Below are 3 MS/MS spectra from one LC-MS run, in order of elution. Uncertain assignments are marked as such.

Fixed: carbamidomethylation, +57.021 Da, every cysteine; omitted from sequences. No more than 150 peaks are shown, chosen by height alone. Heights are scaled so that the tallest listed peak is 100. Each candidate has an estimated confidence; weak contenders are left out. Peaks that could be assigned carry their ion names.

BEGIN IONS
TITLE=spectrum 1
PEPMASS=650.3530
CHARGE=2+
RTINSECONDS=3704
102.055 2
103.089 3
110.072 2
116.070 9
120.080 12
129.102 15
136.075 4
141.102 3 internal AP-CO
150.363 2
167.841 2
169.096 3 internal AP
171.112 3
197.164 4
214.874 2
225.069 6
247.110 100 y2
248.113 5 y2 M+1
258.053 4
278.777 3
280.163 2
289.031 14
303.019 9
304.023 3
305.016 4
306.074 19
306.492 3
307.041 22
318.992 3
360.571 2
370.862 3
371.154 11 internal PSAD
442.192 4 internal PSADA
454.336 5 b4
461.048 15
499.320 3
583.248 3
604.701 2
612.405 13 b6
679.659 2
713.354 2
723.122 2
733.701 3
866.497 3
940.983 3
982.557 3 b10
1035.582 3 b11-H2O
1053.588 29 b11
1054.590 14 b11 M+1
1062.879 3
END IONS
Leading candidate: KVIISAPSADAPM
P(correct): 75%
Also possible: none found

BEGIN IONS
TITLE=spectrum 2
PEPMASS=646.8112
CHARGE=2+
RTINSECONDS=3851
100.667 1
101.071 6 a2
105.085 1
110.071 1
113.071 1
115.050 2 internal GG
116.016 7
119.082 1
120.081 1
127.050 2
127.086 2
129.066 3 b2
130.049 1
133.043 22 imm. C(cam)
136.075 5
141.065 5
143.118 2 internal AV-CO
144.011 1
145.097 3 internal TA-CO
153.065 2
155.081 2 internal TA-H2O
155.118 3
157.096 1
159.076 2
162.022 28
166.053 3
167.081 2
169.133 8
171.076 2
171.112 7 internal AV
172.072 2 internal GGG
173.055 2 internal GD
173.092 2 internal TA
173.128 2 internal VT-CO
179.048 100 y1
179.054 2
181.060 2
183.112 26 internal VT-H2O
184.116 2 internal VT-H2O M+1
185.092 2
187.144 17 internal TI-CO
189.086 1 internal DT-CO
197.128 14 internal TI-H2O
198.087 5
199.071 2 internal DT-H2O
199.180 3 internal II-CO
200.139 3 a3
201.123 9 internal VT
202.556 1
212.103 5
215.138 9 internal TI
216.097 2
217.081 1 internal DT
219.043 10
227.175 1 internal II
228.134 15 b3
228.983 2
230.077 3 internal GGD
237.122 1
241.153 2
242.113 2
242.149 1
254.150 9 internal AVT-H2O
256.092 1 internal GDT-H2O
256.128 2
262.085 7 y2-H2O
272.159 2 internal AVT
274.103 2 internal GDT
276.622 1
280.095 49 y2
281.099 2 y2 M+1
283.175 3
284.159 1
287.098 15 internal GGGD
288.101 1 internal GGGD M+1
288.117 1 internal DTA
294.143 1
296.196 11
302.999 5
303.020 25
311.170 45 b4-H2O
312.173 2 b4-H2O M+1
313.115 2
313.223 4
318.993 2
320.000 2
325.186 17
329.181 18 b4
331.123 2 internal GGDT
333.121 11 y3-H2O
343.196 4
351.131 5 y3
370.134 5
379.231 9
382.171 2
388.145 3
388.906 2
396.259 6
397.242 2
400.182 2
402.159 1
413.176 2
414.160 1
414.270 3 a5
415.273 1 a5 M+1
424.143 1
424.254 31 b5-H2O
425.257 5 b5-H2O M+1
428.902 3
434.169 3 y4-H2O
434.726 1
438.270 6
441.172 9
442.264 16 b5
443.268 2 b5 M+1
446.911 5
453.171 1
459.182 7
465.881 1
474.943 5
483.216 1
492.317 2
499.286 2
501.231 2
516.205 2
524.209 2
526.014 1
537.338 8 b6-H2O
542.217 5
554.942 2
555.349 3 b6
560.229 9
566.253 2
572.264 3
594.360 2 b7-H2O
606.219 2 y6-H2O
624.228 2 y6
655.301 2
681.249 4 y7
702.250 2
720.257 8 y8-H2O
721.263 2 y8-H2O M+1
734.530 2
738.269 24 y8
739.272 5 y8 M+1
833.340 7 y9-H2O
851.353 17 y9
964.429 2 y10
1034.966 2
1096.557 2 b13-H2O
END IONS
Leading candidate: GAVTIIGGGDTATC
P(correct): 99%
Also possible: none found
Calculated monoisotopic mass: 1291.6078 Da
Explained intensity: 65%
Species: Brugia malayi

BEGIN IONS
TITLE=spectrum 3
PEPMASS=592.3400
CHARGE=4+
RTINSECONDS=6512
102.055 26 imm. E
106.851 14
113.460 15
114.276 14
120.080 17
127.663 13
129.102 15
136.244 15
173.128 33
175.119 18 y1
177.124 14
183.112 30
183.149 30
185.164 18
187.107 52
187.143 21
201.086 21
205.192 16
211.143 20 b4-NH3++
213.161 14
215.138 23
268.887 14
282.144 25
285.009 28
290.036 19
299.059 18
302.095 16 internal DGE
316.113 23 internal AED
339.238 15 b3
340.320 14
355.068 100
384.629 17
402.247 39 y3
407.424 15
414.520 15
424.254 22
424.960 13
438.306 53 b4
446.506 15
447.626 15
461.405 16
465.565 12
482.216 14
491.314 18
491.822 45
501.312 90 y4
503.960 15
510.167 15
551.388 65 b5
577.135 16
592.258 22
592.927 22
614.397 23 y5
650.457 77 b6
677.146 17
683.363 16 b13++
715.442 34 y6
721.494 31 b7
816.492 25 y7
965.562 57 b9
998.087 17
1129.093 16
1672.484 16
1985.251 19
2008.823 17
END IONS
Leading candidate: KPIVIVAEDVDGEALTTLVLNR at M+1
P(correct): 99%
Also possible: none found
Calculated monoisotopic mass: 2364.3264 Da
Explained intensity: 39%

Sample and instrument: Sampled organism(s): Brugia malayi. Sample details: material: whole worms; time: adult female; treatment: PNGase F deglycosylation in 18O water; extract: total tryptic peptides (no enrichment). Protein digestion was performed with trypsin. Note that the data were acquired on Q Exactive with HCD fragmentation.